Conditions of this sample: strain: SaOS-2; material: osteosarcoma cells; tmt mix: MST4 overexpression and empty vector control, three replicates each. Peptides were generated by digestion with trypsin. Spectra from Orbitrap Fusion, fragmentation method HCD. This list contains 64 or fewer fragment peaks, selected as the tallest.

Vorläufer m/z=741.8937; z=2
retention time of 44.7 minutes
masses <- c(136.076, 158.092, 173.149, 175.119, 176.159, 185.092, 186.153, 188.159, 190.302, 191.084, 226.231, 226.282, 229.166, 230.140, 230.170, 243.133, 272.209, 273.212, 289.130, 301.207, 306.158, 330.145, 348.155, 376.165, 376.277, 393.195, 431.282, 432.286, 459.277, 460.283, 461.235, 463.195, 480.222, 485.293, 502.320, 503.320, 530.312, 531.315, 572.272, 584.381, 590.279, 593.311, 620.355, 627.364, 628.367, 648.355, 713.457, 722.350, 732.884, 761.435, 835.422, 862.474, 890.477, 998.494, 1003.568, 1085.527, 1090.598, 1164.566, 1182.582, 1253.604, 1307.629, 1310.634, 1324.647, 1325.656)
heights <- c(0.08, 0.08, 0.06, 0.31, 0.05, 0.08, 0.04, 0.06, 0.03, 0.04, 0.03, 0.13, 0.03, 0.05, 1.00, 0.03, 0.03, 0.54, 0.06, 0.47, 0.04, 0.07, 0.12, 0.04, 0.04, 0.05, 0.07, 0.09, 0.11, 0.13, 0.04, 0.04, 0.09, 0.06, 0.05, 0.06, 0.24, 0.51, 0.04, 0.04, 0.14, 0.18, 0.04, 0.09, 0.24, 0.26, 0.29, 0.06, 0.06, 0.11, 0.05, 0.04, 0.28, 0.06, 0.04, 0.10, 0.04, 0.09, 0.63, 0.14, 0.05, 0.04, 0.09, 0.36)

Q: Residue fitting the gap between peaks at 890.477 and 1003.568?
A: The residue mass of leucine or isoleucine (L/I) is 113.084, which matches the gap of 113.091.

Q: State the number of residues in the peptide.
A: The peptide is 11 residues long.

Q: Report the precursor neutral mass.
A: Multiplying (m/z − 1.00728) by 2 gives a neutral mass of 1481.773 Da.

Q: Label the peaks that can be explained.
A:
ion	m/z
y1	175.119
y2	306.158
y3	393.195
y4	480.222
y5	593.311
y6	722.350
y7	835.422
y8	998.494
y9	1085.527
y10	1182.582
b1	301.207
b3	485.293
b4	648.355
b5	761.435
b6	890.477
b7	1003.568
b8	1090.598
y1-NH3	158.092
y2-NH3	289.130
y3-NH3	376.165
y4-NH3	463.195
y10-H2O	1164.566
a1	273.212
prec-H2O^2	732.884
internal-PS	185.092
internal-LE	243.133
internal-PSY-H2O	330.145
internal-PSY	348.155
internal-PSYLE	590.279
Y immonium	136.076
intact tag	230.170

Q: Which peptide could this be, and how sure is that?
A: [+229.1629]-APSYLEISSMR [99%]

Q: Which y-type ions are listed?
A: y1, y2, y3, y4, y5, y6, y7, y8, y9 and y10.